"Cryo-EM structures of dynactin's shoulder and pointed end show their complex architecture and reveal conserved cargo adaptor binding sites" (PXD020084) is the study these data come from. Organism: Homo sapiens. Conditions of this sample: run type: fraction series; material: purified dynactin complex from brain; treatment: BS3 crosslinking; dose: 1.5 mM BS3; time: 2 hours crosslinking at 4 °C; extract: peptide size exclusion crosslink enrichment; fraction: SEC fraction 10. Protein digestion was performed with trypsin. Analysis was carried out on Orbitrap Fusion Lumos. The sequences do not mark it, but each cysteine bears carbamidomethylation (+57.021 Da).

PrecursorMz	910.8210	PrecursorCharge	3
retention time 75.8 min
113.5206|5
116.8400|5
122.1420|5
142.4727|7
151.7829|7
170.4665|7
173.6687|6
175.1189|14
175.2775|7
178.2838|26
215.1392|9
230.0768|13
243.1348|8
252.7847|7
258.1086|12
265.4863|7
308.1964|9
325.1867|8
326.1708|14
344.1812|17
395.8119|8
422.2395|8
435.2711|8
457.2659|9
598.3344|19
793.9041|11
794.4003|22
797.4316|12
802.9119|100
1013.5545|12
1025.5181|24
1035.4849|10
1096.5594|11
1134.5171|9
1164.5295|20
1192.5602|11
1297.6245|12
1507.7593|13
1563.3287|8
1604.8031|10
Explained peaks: y1 +R (175.1189), y3 +FL (435.2711), y4 +Y (598.3344), y6 +AQ (797.4316), y8 +NN (1025.5181), y9 +A (1096.5594), y11 +NS (1297.6245), y13 +PL (1507.7593), y14 +P (1604.8031), y14^2+ (802.9119), b2 +LE (243.1348), b3 +T (344.1812), b4 +L (457.2659), b9 (1013.5545), y14-H2O^2+ (793.9041), y14-NH3^2+ (794.4003), b3-H2O (326.1708), a2 (215.1392), internal-LPP (308.1964), internal-PLN (325.1867), internal-PPLN (422.2395)
Putative peptide: LETLLQSIDLPPLNSANNAQYFLR
ID confidence: near certain
Modifications: none | Elemental formula: C123H196N32O38 | Monoisotopic mass: 2729.4388 Da | Precursor mass error: +0.9 ppm | Explained intensity: 66% | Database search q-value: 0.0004 | Residues the ladder does not order: L1-E2, L5-D9, P12-L13, N14-S15, A19-Q20, F22-L23